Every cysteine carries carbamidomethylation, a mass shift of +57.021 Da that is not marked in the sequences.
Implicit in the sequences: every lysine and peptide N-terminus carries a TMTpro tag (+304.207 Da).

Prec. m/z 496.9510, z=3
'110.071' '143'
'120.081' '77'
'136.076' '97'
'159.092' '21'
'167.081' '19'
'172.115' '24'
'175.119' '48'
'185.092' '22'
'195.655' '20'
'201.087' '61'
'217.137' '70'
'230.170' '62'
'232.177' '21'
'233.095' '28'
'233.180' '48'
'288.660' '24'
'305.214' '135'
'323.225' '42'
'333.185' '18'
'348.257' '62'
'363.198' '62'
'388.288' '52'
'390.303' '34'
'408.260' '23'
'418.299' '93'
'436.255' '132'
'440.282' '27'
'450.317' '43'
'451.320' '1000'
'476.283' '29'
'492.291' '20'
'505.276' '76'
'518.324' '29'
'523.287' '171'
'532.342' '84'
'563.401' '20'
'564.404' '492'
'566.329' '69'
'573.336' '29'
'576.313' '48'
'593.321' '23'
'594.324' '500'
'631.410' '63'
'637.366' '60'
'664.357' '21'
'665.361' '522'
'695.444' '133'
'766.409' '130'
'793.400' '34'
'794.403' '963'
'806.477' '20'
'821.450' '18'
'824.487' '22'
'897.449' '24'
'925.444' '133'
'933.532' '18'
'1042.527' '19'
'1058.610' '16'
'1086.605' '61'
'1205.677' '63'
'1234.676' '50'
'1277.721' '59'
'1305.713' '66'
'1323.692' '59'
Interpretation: MSAAEMLK [99%]
Modified residues: only the fixed ones | Elemental formula: C52[13C]14H115N11[15N]4O18S2 | Monoisotopic mass: 1487.8337 Da | Cleavages seen: 7 of 7 | Source protein: NHS-like 1 (Nhsl1, A0A8I6ASC1) | Residues: 1507-1514 | Taxon: Rattus norvegicus | Measured neutral mass: 1487.831 Da | Order taken from the database: none
Fragment ions:
- int(AE), 201.087
- cleaved tag, 305.214
- a1, 408.260
- b1, 436.255
- y1, 451.320
- b2-H2O, 505.276
- b2, 523.287
- y2, 564.404
- a3, 566.329
- b3-H2O, 576.313
- b3, 594.324
- a4, 637.366
- b4, 665.361
- y3, 695.444
- a5, 766.409
- b5, 794.403
- y4-H2O, 806.477
- y4, 824.487
- a6, 897.449
- b6, 925.444

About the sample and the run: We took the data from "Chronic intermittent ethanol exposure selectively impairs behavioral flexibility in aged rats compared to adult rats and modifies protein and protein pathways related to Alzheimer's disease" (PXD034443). The origin of the sample is Rattus norvegicus. Conditions of this sample: material: hippocampus; time: aged (70 weeks old at start); tmt mix: ethanol gavage and water gavage rats; fraction: 8. Enzyme used for proteolysis: trypsin. Data were collected on Q Exactive HF.